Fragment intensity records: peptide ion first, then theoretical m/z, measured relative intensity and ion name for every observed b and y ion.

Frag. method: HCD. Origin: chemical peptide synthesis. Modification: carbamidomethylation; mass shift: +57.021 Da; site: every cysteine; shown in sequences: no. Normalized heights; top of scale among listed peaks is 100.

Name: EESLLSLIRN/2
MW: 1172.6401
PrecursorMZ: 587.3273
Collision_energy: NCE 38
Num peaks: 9
259.0925 18 b2
289.1619 8 y2
346.1245 12 b3
402.2459 12 y3
515.3300 25 y4
602.3621 100 y5
715.4461 82 y6
828.5302 7 y7
915.5622 45 y8

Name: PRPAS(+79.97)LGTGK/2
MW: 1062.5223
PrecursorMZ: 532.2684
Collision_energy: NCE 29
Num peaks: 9
147.1128 32 y1
204.1343 51 y2
254.1611 100 b2
305.1819 19 y3
362.2034 19 y4
422.2510 12 b4
475.2875 33 y5
810.3757 30 y8
917.4241 9 b9

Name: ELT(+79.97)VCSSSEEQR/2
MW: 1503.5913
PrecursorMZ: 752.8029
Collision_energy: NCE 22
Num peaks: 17
175.1190 6 y1
243.1339 7 b2
303.1775 9 y2
424.1479 10 b3
432.2201 7 y3
491.6984 3 y8++
523.2164 10 b4
541.2325 2 y9++
561.2627 7 y4
631.7396 1 y10++
648.2947 12 y5
683.2470 4 b5
735.3268 21 y6
822.3588 43 y7
982.3895 100 y8
1081.4579 10 y9
1262.4719 5 y10

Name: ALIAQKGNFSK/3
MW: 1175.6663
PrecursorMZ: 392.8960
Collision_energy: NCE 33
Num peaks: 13
147.1128 43 y1
185.1284 57 b2
234.1448 33 y2
340.6899 8 y6++
381.2133 15 y3
404.7192 7 y7++
440.2378 56 y8++
495.2562 8 y4
496.7798 22 y9++
552.2776 95 y5
680.3726 100 y6
808.4312 16 y7
879.4683 46 y8

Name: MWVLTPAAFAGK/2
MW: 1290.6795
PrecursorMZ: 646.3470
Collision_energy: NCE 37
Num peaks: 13
147.1128 4 y1
204.1343 11 y2
275.1714 19 y3
318.1271 100 b2
331.1870 3 y7++
417.1955 20 b3
422.2398 30 y4
493.2769 21 y5
564.3140 6 y6
661.3668 78 y7
762.4145 28 y8
875.4985 26 y9
974.5670 19 y10

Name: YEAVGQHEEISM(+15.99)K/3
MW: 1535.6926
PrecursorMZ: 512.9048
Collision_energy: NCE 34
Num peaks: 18
147.1128 28 y1
293.1132 100 b2
294.1482 17 y2
364.1503 24 b3
381.1802 31 y3
445.2078 31 y7++
494.2643 14 y4
509.2371 7 y8++
520.2402 10 b5
537.7479 62 y9++
587.2820 41 y10++
622.2831 10 b11++
622.8006 86 y11++
623.3069 62 y5
687.3219 24 y12++
752.3495 21 y6
889.4084 21 y7
1074.4884 14 y9